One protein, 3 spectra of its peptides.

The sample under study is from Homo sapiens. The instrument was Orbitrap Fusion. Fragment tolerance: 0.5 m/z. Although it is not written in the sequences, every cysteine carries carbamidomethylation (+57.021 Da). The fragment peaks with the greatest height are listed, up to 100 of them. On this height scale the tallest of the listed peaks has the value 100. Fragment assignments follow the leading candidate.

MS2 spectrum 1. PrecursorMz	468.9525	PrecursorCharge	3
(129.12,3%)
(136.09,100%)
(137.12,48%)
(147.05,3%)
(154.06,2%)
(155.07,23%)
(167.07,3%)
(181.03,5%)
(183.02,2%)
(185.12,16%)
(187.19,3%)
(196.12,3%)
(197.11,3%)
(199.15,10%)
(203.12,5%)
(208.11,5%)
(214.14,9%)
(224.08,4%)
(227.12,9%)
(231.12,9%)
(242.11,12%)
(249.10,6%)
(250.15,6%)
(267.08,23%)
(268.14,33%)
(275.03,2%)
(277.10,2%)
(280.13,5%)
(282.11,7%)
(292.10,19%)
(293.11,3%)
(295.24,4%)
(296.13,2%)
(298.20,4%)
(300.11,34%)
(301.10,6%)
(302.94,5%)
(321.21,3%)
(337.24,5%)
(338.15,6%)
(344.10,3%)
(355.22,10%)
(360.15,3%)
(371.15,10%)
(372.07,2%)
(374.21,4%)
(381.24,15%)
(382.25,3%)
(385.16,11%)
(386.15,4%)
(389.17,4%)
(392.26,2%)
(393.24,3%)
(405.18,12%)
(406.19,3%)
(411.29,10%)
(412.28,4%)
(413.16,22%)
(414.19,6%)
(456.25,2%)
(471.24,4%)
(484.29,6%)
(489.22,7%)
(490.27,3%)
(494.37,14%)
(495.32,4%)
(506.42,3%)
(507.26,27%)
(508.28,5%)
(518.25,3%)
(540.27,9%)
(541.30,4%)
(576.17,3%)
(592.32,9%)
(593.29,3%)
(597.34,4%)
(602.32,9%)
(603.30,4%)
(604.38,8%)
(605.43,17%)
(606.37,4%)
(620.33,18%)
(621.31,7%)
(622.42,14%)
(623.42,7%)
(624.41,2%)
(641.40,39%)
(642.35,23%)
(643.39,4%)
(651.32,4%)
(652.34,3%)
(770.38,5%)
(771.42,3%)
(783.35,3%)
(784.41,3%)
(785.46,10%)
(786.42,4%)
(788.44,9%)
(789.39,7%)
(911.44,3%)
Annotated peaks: 155.07 = y1+, 268.14 = y2+, 381.24 = y3+, 494.37 = y4+, 622.42 = y5+, 785.46 = y6+, 393.24 = y6++, 208.11 = b2+, 620.33 = b6+, 783.35 = b7+, 911.44 = b8+, 456.25 = b8++, 605.43 = y5-NH3+, 374.21 = b4-H2O+, 489.22 = b5-H2O+, 602.32 = b6-H2O+, 507.26 = b5+ or y8++, 136.09 = imm Y, 382.25 = y3+ M+1, 495.32 = y4+ M+1, 606.37 = y5-NH3+ M+1, 621.31 = b6+ M+1, 623.42 = y5+ M+1, 786.42 = y6+ M+1
Candidate: K(+8.01)APSDLYQIILK(+8.01) (prob. 99%)

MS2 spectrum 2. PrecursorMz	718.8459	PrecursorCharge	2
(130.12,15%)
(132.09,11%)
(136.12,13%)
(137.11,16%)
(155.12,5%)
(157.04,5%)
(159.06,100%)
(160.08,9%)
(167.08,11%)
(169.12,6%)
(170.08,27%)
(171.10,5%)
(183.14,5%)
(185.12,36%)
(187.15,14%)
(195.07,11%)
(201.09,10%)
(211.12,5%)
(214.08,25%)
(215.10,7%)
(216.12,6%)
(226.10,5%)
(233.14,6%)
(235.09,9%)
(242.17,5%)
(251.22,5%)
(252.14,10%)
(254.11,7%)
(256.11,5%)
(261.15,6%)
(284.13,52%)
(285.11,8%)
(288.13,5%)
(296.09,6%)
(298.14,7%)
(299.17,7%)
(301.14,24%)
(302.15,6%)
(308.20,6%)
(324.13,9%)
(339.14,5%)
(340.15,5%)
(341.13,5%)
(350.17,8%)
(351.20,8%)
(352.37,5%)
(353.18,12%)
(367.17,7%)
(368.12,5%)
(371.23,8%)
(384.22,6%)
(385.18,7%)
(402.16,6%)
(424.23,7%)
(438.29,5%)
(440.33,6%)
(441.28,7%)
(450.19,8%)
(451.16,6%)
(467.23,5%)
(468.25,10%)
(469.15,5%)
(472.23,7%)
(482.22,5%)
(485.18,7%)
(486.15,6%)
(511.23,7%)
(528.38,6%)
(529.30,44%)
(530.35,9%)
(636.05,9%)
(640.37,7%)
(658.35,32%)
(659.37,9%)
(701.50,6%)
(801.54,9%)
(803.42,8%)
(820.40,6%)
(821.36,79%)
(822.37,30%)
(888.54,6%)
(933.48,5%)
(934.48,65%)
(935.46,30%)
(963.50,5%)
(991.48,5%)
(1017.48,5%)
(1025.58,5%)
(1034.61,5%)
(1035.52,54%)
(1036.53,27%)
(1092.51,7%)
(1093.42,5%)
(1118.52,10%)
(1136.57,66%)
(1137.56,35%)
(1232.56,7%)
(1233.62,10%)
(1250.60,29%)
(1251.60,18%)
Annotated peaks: 185.12 = y1+, 371.23 = y2+, 472.23 = y3+, 529.30 = y4+, 658.35 = y5+, 821.36 = y6+, 934.48 = y7+, 1035.52 = y8+, 1136.57 = y9+, 1250.60 = y10+, 301.14 = b2+, 402.16 = b3+, 167.08 = y1-H2O+, 353.18 = y2-H2O+, 511.23 = y4-H2O+, 640.37 = y5-H2O+, 803.42 = y6-H2O+, 1017.48 = y8-H2O+, 1118.52 = y9-H2O+, 1232.56 = y10-H2O+, 1233.62 = y10-NH3+, 284.13 = b2-NH3+, 384.22 = b3-H2O+, 385.18 = b3-NH3+, 485.18 = b4-H2O+, 136.12 = imm Y, 530.35 = y4+ M+1, 659.37 = y5+ M+1, 822.37 = y6+ M+1, 935.46 = y7+ M+1, 1036.53 = y8+ M+1, 1137.56 = y9+ M+1, 1251.60 = y10+ M+1
Candidate: WNTTLYEGTWR(+10.01) (prob. 99%)

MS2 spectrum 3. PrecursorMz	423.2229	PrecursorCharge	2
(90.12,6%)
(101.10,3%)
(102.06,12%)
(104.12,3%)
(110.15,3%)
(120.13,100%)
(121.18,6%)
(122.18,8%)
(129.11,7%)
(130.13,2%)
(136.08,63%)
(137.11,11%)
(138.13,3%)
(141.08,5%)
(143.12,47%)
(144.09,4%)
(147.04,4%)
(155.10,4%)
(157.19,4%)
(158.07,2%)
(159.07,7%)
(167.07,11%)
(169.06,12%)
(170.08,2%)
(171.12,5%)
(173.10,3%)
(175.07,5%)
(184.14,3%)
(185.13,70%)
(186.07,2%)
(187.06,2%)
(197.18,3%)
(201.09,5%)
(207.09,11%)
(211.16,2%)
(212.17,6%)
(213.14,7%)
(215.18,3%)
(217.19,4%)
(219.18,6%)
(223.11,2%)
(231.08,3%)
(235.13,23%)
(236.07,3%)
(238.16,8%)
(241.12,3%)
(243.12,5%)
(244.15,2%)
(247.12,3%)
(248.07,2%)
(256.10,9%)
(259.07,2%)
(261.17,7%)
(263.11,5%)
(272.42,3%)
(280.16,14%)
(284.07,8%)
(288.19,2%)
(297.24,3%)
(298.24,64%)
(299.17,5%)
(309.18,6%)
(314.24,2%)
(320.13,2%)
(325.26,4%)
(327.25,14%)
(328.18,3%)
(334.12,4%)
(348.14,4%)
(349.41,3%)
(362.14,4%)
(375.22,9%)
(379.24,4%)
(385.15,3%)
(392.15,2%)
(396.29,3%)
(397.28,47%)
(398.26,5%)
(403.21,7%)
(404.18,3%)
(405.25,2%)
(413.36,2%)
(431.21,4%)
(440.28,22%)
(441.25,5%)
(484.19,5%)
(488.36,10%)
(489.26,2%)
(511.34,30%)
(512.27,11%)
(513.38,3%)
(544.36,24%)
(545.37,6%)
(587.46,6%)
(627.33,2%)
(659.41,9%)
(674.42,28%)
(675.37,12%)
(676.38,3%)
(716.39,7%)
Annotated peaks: 185.13 = y1+, 298.24 = y2+, 397.28 = y3+, 544.36 = y4+, 659.41 = y5+, 716.39 = y6+, 187.06 = b2+, 167.07 = y1-H2O+, 280.16 = y2-H2O+, 379.24 = y3-H2O+, 169.06 = b2-H2O+, 284.07 = b3-H2O+, 431.21 = b4-H2O+, 102.06 = a1+, 159.07 = a2+, 120.13 = imm F, 398.26 = y3+ M+1, 545.37 = y4+ M+1
Candidate: EGDFVLR(+10.01) (prob. 99%)

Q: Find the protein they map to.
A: Calpain-1 catalytic subunit (CAPN1, P07384).

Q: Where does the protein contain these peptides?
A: KAPSDLYQIILK (229-240), WNTTLYEGTWR (366-376), EGDFVLR (506-512).

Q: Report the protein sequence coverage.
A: Together they cover 30 out of 714 residues (4%).